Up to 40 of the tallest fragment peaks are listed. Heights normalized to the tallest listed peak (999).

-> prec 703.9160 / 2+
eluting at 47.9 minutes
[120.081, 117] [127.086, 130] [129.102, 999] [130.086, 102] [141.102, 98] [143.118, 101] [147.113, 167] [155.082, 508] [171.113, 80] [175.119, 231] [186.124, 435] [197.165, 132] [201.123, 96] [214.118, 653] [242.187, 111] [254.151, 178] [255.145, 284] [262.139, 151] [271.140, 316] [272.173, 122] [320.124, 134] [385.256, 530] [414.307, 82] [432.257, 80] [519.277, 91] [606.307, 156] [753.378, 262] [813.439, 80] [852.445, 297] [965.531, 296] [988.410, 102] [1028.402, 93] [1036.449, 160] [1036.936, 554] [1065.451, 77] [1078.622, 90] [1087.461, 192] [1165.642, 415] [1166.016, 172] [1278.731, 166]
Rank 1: KLSIIVFSGTVDK (prob. 0.99)
Elemental formula: C65H111N15O19
Precursor error: -0.4 ppm
Intensity explained: 38%
Bonds covered: 10 of 12
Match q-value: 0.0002
Residues the ladder does not order: G9-V11
Ion assignments: 147.113 = y1, 262.139 = y2, 519.277 = y5, 606.307 = y6, 753.378 = y7, 852.445 = y8, 965.531 = y9, 1078.622 = y10, 1165.642 = y11, 1278.731 = y12, 242.187 = b2, 129.102 = y1-H2O, 130.086 = y1-NH3, 120.081 = immonium F

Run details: Experimental condition: organism: Metallosphaera javensis and Candidatus Micrarchaeota ARM-1; material: whole cells; treatment: co-culture with symbiont ARM-1. For digestion, trypsin was used. Note that the data were acquired on Orbitrap Exploris 480 with HCD fragmentation.